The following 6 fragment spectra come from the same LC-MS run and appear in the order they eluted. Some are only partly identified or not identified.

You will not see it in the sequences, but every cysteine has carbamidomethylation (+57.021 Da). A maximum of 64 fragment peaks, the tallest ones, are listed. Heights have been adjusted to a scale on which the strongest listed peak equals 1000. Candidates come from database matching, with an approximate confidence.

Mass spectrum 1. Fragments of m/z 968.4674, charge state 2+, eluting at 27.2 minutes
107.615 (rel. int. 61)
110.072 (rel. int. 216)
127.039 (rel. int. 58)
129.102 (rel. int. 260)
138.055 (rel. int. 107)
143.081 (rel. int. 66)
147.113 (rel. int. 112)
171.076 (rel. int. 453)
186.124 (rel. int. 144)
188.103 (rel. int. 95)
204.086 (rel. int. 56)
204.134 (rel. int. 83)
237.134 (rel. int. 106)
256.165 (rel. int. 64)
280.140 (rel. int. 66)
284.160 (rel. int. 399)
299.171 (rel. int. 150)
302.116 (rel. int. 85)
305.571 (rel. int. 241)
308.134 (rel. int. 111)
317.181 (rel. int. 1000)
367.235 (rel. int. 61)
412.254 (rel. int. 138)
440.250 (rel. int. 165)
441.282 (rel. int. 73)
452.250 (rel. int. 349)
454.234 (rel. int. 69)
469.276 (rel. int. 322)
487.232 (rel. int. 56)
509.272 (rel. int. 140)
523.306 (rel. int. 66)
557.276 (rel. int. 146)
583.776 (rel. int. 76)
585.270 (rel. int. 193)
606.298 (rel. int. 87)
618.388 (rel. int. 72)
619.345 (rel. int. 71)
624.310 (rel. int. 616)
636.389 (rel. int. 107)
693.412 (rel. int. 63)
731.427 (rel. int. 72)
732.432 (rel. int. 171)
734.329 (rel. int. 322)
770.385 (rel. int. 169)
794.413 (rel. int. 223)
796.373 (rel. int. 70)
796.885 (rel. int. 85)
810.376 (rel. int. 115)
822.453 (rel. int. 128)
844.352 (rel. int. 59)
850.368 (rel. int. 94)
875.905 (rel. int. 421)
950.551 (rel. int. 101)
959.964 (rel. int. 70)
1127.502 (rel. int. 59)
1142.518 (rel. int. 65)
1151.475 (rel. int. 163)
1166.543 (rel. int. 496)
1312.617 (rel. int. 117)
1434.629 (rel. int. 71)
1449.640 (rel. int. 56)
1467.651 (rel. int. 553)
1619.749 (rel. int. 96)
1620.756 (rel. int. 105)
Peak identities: 110.07 (imm(H)), 129.10 (y1-H2O), 143.08 (int(P(ox)G-CO)), 147.11 (y1), 171.08 (int(P(ox)G)), 186.12 (b2), 204.13 (y2), 284.16 (int(P(ox)GL)), 299.17 (b3), 302.12 (int(P(ox)GM)), 308.13 (int(P(ox)GH)), 317.18 (y3), 412.25 (int(KP(ox)GL)), 441.28 (a5), 452.25 (b5-NH3), 469.28 (b5), 583.78 (y12^2), 585.27 (int(P(ox)GLP(ox)GM)), 624.31 (y6), 734.33 (y15^2), 770.39 (b8), 794.41 (y8), 810.38 (b17^2), 875.91 (y18^2), 1142.52 (b12), 1166.54 (y12), 1312.62 (b14), 1449.64 (y15-H2O), 1467.65 (y15), 1619.75 (b17), 1620.76 (b17 isotope)
Match: GKP(ox)GLP(ox)GMP(ox)GSDGLP(ox)GHP(ox)GK (60%); or GKP(ox)GLPGM(ox)P(ox)GSDGLP(ox)GHP(ox)GK (10%)
Measured neutral mass: 1934.920 Da

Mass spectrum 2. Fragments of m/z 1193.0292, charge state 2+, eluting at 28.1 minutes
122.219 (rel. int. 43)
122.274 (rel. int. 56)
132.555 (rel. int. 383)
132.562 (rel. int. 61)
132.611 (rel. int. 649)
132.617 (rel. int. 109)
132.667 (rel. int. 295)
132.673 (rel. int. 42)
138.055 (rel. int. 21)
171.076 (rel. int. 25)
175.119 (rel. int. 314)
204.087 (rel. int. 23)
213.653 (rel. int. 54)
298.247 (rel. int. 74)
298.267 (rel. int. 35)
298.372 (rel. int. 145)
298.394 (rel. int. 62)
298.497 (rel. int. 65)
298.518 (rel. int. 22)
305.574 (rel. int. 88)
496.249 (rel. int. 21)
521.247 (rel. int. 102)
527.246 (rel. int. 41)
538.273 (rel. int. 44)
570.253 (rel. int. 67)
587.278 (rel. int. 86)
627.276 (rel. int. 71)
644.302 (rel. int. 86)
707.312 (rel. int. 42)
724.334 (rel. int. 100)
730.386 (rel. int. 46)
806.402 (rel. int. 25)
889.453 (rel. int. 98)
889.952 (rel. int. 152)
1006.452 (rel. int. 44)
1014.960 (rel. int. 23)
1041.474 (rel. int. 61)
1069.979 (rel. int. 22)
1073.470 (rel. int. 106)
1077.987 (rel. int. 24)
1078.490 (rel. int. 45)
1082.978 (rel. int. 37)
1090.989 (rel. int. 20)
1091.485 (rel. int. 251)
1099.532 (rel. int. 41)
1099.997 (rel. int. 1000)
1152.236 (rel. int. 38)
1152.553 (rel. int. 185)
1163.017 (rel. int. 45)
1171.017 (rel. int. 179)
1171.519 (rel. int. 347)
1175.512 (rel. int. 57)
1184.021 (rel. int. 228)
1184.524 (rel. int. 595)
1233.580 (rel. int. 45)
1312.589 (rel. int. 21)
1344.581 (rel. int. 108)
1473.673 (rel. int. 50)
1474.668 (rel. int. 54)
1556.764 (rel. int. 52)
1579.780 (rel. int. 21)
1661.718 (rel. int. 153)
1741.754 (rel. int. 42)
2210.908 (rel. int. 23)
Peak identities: 171.08 (int(P(ox)G)), 175.12 (y1), 538.27 (int(P(ox)GPGGR)), 570.25 (y5-NH3), 587.28 (y5), 627.28 (y6-NH3), 644.30 (y6), 707.31 (b8-NH3), 724.33 (b8), 1006.45 (y20-NH3^2), 1014.96 (y20^2), 1041.47 (b11), 1073.47 (y10), 1090.99 (y22-H2O^2), 1091.49 (y22-NH3^2), 1100.00 (y22^2), 1184.02 (p-H2O^2), 1184.52 (p-NH3^2), 1312.59 (b14), 1344.58 (y13), 1661.72 (y16), 1741.75 (b18)
Match: GEP(ox)GPGGRP(ox)GFP(ox)GTP(ox)GMQGP(ox)P(ox)GER (30%)
Measured neutral mass: 2384.044 Da

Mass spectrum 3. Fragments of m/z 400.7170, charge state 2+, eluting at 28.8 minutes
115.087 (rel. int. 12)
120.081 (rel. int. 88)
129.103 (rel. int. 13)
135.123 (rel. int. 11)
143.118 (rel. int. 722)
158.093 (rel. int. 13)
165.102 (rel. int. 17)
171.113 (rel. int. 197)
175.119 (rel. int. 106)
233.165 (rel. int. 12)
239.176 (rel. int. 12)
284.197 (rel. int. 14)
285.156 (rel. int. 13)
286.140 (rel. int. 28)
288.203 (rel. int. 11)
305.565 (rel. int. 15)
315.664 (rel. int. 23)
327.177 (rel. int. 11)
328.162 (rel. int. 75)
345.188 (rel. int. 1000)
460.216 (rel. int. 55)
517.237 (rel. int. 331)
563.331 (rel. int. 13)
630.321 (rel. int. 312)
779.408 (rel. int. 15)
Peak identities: 143.12 (a2), 158.09 (y1-NH3), 171.11 (b2), 175.12 (y1), 284.20 (b3), 286.14 (int(LGD)), 315.66 (y6^2), 327.18 (y3-H2O), 328.16 (y3-NH3), 345.19 (y3), 460.22 (y4), 517.24 (y5), 630.32 (y6)
Match: GILGDP(ox)GR (75%)
Measured neutral mass: 799.419 Da

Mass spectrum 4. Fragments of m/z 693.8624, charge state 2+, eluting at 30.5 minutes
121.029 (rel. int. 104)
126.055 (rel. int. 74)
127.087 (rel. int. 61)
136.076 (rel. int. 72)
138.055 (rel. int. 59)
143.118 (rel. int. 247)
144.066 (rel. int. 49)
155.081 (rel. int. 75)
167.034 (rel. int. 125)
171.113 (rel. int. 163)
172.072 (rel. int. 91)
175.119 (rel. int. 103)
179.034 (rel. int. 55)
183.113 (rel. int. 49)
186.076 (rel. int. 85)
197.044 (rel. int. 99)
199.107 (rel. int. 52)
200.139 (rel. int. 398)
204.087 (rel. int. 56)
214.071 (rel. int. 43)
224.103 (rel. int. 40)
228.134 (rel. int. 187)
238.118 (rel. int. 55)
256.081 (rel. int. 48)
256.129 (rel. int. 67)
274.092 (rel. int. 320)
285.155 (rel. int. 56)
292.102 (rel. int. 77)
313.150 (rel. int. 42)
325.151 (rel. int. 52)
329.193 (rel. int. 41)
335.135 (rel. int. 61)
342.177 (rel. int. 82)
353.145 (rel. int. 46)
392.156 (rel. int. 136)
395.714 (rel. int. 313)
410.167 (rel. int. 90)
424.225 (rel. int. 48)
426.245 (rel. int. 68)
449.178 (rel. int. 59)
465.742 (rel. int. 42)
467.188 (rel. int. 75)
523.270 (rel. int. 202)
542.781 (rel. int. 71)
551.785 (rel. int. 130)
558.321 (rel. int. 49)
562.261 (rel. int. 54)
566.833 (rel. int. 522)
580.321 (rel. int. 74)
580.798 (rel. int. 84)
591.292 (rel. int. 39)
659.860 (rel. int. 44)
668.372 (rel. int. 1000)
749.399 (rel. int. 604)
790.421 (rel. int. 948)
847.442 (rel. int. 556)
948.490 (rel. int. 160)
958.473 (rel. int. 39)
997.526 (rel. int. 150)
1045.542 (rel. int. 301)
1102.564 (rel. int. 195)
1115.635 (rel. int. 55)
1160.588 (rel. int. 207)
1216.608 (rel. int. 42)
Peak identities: 127.09 (int(GP-CO)), 143.12 (a2), 155.08 (int(GP)), 171.11 (b2), 172.07 (int(NG)), 175.12 (y1), 199.11 (int(PT)), 200.14 (int(LN-CO)), 228.13 (int(LN)), 238.12 (int(GPT-H2O)), 256.13 (int(GPT)), 285.16 (b3), 313.15 (int(GPTG)), 325.15 (b4-NH3), 329.19 (y3), 342.18 (b4), 395.71 (y8^2), 424.23 (y9^2), 426.25 (y4), 465.74 (y10-H2O^2), 523.27 (y11^2), 542.78 (y12-H2O^2), 551.79 (y12^2), 580.32 (y6), 790.42 (y8), 847.44 (y9), 948.49 (y10), 1045.54 (y11), 1102.56 (y12), 1216.61 (y13)
Match: GLNGPTGPP(ox)GPPGPR (70%)
Measured neutral mass: 1385.710 Da

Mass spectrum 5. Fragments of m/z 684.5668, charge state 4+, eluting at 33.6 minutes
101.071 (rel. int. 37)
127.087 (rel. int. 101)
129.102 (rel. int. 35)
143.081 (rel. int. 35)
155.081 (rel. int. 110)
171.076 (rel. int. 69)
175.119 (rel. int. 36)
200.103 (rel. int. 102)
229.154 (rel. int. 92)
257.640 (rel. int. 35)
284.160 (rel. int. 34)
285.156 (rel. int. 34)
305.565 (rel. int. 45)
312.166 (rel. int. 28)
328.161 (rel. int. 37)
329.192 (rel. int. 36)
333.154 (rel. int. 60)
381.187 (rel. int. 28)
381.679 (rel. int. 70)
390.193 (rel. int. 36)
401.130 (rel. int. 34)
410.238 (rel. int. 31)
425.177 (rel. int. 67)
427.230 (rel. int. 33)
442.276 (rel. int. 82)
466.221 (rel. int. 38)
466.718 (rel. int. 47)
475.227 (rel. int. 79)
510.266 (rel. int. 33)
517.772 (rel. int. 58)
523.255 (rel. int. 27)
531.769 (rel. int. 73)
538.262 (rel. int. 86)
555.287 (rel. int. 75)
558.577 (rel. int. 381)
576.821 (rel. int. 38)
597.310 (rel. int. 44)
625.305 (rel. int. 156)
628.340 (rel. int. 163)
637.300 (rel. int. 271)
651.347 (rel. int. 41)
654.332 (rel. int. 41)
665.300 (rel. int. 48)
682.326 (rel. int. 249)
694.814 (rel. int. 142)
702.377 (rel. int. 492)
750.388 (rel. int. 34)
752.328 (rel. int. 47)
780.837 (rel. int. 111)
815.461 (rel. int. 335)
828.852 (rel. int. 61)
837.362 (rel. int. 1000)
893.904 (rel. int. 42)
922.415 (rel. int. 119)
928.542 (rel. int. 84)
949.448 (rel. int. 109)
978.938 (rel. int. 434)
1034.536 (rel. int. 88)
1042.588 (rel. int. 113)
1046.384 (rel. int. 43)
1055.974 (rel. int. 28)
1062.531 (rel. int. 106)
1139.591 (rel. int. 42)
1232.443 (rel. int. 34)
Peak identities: 101.07 (imm(Q)), 127.09 (int(GP-CO)), 143.08 (int(P(ox)G-CO)), 155.08 (int(GP)), 171.08 (int(P(ox)G)), 175.12 (y1), 284.16 (int(P(ox)GL)), 312.17 (y3-NH3), 329.19 (y3), 333.15 (b7-NH3^2), 381.19 (b8-H2O^2), 381.68 (b8-NH3^2), 390.19 (b8^2), 401.13 (int(P(ox)GDD)), 442.28 (y4), 466.22 (b10-H2O^2), 466.72 (b10-NH3^2), 475.23 (b10^2), 523.26 (b11-NH3^2), 531.77 (b11^2), 558.58 (y16^3), 597.31 (a6), 625.31 (b6), 628.34 (y6), 637.30 (y12^2), 654.33 (a7), 665.30 (b7-NH3), 682.33 (b7), 694.81 (y13^2), 752.33 (y14^2), 780.84 (y15^2), 828.85 (y16-NH3^2), 837.36 (y16^2), 893.90 (y17^2), 922.42 (y18^2), 949.45 (b10), 978.94 (y19^2), 1034.54 (a11), 1055.97 (y21^2), 1062.53 (b11)
Match: GERGPQGPP(ox)GLP(ox)GDDGMRGEDGEIGPR (75%)
Measured neutral mass: 2734.238 Da

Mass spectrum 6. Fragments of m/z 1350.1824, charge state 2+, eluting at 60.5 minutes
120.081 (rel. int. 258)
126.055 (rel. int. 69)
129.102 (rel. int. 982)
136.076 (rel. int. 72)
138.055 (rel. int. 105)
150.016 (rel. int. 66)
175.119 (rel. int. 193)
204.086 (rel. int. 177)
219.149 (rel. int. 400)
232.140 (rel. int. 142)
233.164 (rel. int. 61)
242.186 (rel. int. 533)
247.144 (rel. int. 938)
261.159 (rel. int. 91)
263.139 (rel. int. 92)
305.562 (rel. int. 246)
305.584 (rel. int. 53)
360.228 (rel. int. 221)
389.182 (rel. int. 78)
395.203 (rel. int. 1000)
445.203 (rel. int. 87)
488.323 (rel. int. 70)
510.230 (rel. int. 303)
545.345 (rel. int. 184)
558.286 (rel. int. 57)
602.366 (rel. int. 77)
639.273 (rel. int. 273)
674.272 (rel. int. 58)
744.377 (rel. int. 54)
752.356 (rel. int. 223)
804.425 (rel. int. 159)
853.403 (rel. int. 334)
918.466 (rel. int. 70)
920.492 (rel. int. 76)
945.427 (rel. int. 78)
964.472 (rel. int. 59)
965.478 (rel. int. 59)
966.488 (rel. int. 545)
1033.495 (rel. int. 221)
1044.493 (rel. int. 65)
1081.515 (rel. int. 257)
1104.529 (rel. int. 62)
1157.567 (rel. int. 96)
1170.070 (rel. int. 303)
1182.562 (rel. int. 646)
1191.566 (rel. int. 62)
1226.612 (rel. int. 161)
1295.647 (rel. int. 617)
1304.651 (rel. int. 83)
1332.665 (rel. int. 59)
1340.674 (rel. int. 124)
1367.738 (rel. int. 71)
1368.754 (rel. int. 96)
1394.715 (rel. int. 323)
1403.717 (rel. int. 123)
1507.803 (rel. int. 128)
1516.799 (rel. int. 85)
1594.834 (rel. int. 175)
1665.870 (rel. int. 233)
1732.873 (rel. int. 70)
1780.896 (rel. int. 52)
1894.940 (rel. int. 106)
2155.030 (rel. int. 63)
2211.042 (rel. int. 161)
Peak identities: 120.08 (imm(F)), 136.08 (imm(Y)), 175.12 (y1), 219.15 (a2), 232.14 (y2), 233.16 (int(FL-CO)), 242.19 (int(LK)), 247.14 (b2), 261.16 (int(FL)), 360.23 (b3), 395.20 (y3), 488.32 (b4), 510.23 (y4), 545.35 (b5), 602.37 (b6), 639.27 (y5), 752.36 (y6), 804.43 (b8), 853.40 (y7), 918.47 (b9), 966.49 (y8), 1033.50 (b10), 1081.52 (y9), 1104.53 (b11), 1170.07 (y22^2), 1182.56 (y10), 1191.57 (b12), 1226.61 (y23^2), 1295.65 (y11), 1304.65 (b13), 1340.67 (p-H2O^2), 1394.72 (y12), 1403.72 (b14), 1507.80 (y13), 1516.80 (b15), 1594.83 (y14), 1665.87 (y15), 1732.87 (b17), 1780.90 (y16), 1894.94 (y17), 2211.04 (y21)
Match: VFLKGGSDNDASLVITDLTLEDYGR with an M+1 precursor (99%)
Calculated mass: 2697.3497 Da; Matched intensity: 78%; Protein match: Hyaluronan and proteoglycan link protein 1 (Hapln1, Q9QUP5); Measured neutral mass: 2698.350 Da (M+1 peak)

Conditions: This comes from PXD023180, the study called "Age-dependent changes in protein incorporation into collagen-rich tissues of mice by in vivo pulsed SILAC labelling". Sample organism: Mus musculus. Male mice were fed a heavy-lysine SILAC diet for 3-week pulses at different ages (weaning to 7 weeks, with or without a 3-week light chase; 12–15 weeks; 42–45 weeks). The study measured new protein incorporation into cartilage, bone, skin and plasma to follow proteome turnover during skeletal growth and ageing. Cleavage enzyme: trypsin. Fragmentation used: HCD.